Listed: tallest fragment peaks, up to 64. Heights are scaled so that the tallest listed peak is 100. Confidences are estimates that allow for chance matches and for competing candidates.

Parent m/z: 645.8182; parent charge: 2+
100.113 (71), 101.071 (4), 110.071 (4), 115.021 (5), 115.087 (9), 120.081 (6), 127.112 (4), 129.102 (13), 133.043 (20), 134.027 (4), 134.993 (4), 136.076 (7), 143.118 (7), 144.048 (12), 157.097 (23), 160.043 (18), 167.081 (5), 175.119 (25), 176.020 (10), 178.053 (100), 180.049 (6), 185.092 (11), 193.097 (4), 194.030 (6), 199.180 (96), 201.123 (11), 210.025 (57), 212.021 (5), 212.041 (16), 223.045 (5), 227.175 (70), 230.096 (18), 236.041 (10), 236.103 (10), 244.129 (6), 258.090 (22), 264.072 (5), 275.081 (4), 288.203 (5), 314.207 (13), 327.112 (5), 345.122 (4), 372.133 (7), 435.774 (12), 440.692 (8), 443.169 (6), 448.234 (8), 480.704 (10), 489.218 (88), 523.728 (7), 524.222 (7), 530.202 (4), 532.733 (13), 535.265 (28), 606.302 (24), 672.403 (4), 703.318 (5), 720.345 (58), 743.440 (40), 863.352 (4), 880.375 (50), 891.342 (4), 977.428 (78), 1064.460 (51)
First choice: LLSPC[+57.0215]NASC[+57.0215]IR
Confidence: almost certain
Modifications: carbamidomethylation on C5 and carbamidomethylation on C9
Monoisotopic mass: 1289.6220 Da
Precursor mass error: -0.1 ppm
Matched intensity: 63%
Bonds covered: 9 of 10
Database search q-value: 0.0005
Precursor neutral mass: 1289.622 Da
Peak assignments:
imm C(cam): 133.043
internal-SP-CO: 157.097
internal-SP-H2O: 167.081
y1: 175.119
internal-SP: 185.092
a2: 199.180
internal-LS: 201.123
b2: 227.175
internal-PC[+57.0215]-CO: 230.096
internal-PC[+57.0215]: 258.090
internal-C[+57.0215]N: 275.081
y2: 288.203
b3: 314.207
internal-SPC[+57.0215]-H2O: 327.112
internal-SPC[+57.0215]: 345.122
internal-PC[+57.0215]N: 372.133
y7++: 440.692
internal-PC[+57.0215]NA: 443.169
y3: 448.234
y8-NH3++: 480.704
y8++: 489.218
y9-H2O++: 523.728
y9-NH3++: 524.222
internal-PC[+57.0215]NAS: 530.202
y9++: 532.733
y4: 535.265
y5: 606.302
y6-NH3: 703.318
y6: 720.345
y7-NH3: 863.352
y7: 880.375
y8: 977.428
y9: 1064.460

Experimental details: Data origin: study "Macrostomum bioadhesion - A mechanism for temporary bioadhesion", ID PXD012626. Species of origin: Macrostomum lignano. The sample: strain: DV1; material: adhesive footprints. Enzyme: trypsin. Fragmentation by HCD; spectra measured on Q Exactive.